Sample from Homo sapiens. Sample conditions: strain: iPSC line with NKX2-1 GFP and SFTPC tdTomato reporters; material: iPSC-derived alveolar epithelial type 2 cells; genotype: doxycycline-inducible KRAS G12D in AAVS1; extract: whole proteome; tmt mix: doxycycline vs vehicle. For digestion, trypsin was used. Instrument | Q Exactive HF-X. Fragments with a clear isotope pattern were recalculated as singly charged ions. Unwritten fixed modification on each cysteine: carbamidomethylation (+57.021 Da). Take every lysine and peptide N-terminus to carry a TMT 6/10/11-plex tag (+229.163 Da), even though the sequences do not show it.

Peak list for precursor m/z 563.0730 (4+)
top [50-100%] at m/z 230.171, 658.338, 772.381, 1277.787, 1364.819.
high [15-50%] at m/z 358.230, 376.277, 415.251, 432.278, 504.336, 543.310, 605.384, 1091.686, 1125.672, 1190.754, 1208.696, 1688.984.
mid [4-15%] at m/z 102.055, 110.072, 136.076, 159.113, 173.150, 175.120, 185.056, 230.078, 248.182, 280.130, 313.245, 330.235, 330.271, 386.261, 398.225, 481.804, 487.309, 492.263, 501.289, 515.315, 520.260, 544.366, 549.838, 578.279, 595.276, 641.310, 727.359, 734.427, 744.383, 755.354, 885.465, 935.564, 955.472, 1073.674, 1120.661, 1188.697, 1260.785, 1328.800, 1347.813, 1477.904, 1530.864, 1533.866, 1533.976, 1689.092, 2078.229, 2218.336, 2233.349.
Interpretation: QGQDNLSSVKETQK
Reliability: almost certain, 99%
Modified residues: only the fixed ones; Formula: C87[13C]12H168N23[15N]3O32; Monoisotopic mass: 2248.2632 Da; Error: -0.1 ppm; Share of listed intensity explained: 70%; Bonds covered: 13 of 13; Taxon: Homo sapiens; Measured neutral mass: 2248.263 Da; Order not fixed by the main ion series: none
Annotated peaks: 376.277 y1 +K, 504.336 y2 +Q, 605.384 y3 +T, 734.427 y4 +E, 1091.686 y5 +K, 1190.754 y6 +V, 1277.787 y7 +S, 1364.819 y8 +S, 1477.904 y9 +L, 358.230 b1 +Q, 415.251 b2 +G, 543.310 b3 +Q, 658.338 b4 +D, 772.381 b5 +N, 885.465 b6 +L, 487.309 y2-NH3, 1073.674 y5-H2O, 398.225 b2-NH3, 641.310 b4-NH3, 755.354 b5-NH3, 955.472 b7-NH3, 330.235 a1, 515.315 a3, 744.383 a5, 230.078 internal DN, 544.366 internal SVK, 102.055 E immonium, 230.171 tag ion